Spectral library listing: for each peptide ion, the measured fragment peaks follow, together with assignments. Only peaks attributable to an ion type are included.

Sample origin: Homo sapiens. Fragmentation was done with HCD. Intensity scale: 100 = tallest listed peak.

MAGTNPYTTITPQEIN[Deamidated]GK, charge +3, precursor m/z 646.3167
101.071 12 Q immonium
104.053 25 M immonium
129.102 19 y1-H2O
130.086 12 y1-NH3
136.076 70 Y immonium
147.113 13 y1
175.090 25 a2
203.085 24 b2
204.134 23 y2
226.118 15 int. PQ
355.160 22 int. PQE
393.703 31 y7(2+)
432.243 13 y4
475.195 24 b5
561.285 14 y5
572.250 14 b6
786.398 100 y7
887.446 62 y8
919.397 22 b9-H2O
1000.529 14 y9
Certainty: 0.99

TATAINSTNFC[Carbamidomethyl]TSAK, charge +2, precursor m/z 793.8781
129.102 14 y1-H2O
130.085 5 y1-NH3
145.097 25 a2
147.113 6 y1
173.092 41 b2
185.129 5 int. AI
228.135 7 int. IN
256.129 34 b3-H2O
274.139 23 b3
305.180 5 y3
327.165 54 b4-H2O
345.177 26 b4
406.227 5 y4
440.248 6 b5-H2O
566.259 12 y5
713.328 8 y6
827.359 13 y7
928.417 24 y8
1015.452 37 y9
1112.466 14 y10-NH3
1129.491 100 y10
1242.576 33 y11
1313.605 16 y12
Certainty: 0.99